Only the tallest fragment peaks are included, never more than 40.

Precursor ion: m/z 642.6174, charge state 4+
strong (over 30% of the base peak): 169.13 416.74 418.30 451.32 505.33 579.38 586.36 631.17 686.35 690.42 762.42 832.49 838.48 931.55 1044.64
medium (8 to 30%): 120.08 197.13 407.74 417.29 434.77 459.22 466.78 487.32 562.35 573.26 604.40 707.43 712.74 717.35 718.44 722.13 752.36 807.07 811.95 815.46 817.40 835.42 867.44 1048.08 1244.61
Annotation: 451.32: y1 | 579.38: y2 | 707.43: y3 | 838.48: y4 | 762.42: y10^2 | 418.30: b1 | 505.33: b2 | 604.40: b3 | 718.44: b4 | 832.49: b5 | 931.55: b6 | 1044.64: b7 | 562.35: y2-NH3 | 690.42: y3-NH3 | 487.32: b2-H2O | 815.46: b5-NH3 | 169.13: int(PV-CO) | 197.13: int(PV) | 459.22: int(PVFD) | 573.26: int(PVFDN) | 686.35: int(PVFDNL) | 120.08: immonium F
Candidates, best first:
#1 (+304.21)-ISVNNVLPVFDNLMQQK(+304.21) (confidence 99%)
Modifications: a TMTpro tag on the N-terminus and a TMTpro tag on K17
Molecular formula: C103[13C]14H193N25[15N]4O32S
Mass error: -1.3 ppm
Matched intensity: 71%
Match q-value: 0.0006
Protein: Cathepsin D (CTSD, P07339)
Protein positions: 206-222
Neutral mass: 2566.440 Da

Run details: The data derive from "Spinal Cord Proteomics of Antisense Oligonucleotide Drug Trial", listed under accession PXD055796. The sample material stems from Homo sapiens. The sample: run type: fraction series; material: spinal cord tissue; extract: high-pH reversed-phase peptide fraction; fraction: 43. Digestion of the proteins employed trypsin. Data were collected with HCD fragmentation on Orbitrap Astral.